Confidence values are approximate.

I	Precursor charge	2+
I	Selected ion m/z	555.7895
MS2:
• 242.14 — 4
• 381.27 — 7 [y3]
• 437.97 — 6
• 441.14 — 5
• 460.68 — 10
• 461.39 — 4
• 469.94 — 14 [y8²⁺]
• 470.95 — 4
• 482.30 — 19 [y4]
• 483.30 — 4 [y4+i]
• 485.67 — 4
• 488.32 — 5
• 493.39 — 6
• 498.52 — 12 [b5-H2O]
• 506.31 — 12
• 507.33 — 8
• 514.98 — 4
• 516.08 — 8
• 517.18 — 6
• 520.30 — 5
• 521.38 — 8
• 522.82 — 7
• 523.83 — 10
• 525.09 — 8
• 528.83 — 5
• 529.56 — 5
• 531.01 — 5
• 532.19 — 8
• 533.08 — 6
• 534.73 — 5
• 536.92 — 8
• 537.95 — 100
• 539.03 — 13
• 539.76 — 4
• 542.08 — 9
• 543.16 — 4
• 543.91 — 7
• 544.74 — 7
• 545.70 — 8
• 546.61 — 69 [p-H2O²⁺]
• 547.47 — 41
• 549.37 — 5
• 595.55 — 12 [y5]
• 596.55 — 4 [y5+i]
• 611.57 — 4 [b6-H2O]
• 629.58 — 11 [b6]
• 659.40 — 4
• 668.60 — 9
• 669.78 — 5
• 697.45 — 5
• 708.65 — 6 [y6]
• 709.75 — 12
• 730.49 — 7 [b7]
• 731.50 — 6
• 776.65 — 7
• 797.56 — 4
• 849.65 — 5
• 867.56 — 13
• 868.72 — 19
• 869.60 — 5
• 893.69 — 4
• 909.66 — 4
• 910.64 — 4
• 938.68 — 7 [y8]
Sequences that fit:
- ATTEILTSM(ox)K, high
Mods: oxidation on M9; Calculated monoisotopic mass: 1109.5638 Da; Precursor error: +0.6 ppm; Intensity explained: 27%; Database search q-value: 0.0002; Order not shown by the fragments: A1-T2, T3-E4, S8-K10

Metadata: Species sampled: Selaginella moellendorffii. Recorded for this sample: run type: fraction series; material: green tissue; extract: native protein extract, size exclusion chromatography; fraction: SEC fraction 03. The digestion used trypsin. Spectrometer: Orbitrap Fusion Lumos. Fragments were measured at unit resolution, so match them within 0.5 m/z.